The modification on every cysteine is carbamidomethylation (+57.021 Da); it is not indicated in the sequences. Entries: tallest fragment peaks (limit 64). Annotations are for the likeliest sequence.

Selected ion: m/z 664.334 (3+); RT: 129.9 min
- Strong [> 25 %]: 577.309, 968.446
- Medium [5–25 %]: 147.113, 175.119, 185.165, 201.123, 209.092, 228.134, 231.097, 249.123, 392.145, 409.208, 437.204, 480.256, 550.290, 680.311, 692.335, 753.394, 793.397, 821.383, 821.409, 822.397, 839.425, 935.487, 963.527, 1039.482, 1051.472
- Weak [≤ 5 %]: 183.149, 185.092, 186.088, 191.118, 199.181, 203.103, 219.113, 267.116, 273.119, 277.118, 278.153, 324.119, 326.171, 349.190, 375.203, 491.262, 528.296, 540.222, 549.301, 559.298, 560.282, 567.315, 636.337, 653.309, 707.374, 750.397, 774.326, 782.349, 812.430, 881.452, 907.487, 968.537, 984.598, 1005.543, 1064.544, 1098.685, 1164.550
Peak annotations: 175.119 [y1], 185.092 [PS internal], 186.088 [AN internal], 191.118 [AF-CO internal], 201.123 [LS internal], 209.092 [b2-NH3], 219.113 [AF internal], 228.134 [NL internal], 249.123 [FE-CO internal], 273.119 [SAN internal], 277.118 [FE internal], 324.119 [b3-NH3], 326.171 [PDI internal], 392.145 [FED internal], 437.204 [b4-NH3], 480.256 [y4], 549.301 [b5-H2O], 550.290 [b5-NH3], 559.298 [y5-H2O], 560.282 [y5-NH3], 567.315 [b5], 577.309 [y5], 636.337 [b6-H2O], 692.335 [y6], 707.374 [b7-H2O], 821.383 [y7], 821.409 [b8-H2O], 822.397 [b8-NH3], 839.425 [b8], 935.487 [b9-NH3], 968.446 [y8], 1005.543 [b10-H2O], 1039.482 [y9]
Top hit: QPDILSANLAFEDPSAFR, probability 0.99
Mods: none
Formula: C89H135N23O29
Calculated monoisotopic mass: 1989.9796 Da
Explained intensity: 70%
Neutral mass: 1989.980 Da
Order taken from the database: Q1-L5, S6-N8, S15-F17
Likely interfering peptide: KYSQFINFPIYVWASK (3+, m/z 664.36): 147.113 [y1], 491.262 [y4], 753.394 [y6], 881.452 [b7], 963.527 [y8]

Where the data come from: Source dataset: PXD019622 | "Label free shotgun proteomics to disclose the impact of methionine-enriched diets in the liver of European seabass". Taxonomy: Dicentrarchus labrax. Sample details: material: liver; time: 85 days of feeding. enzyme=trypsin. Measured on Q Exactive.